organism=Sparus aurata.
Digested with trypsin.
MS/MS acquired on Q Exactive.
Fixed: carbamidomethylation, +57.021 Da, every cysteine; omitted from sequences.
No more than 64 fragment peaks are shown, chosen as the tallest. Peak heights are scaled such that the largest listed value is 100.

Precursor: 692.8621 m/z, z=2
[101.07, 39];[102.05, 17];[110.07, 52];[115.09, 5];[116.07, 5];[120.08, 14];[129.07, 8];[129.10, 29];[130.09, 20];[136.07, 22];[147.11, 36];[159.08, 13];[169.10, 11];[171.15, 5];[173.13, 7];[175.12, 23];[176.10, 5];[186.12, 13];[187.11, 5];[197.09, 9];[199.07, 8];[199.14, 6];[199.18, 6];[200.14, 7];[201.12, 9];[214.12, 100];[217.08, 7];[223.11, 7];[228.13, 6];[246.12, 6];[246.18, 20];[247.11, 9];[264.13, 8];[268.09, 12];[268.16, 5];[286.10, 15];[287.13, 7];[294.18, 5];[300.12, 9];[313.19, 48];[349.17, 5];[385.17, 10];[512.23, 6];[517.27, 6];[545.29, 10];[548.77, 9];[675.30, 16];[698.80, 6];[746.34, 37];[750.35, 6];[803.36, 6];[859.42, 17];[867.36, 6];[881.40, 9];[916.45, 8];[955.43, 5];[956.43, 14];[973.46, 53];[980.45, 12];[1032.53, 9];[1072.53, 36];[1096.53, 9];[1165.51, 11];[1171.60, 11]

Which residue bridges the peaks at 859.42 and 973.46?
The gap amounts to 114.04; the matching residue is asparagine (N) at residue mass 114.04.

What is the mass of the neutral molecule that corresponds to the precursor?
1383.710 Da, the result of (m/z minus 1.00728) times 2.

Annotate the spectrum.
175.12	y1
675.30	y5
746.34	y6
859.42	y7
973.46	y8
1072.53	y9
1171.60	y10
214.12	b2
313.19	b3
287.13	y2-NH3
197.09	b2-NH3
186.12	a2
171.15	int VV-CO
199.14	int VV
200.14	int NL-CO
228.13	int NL
101.07	imm Q
102.05	imm E

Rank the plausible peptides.
VNVVNLANEQER
Match probability: 99%

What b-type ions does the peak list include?
b2 and b3.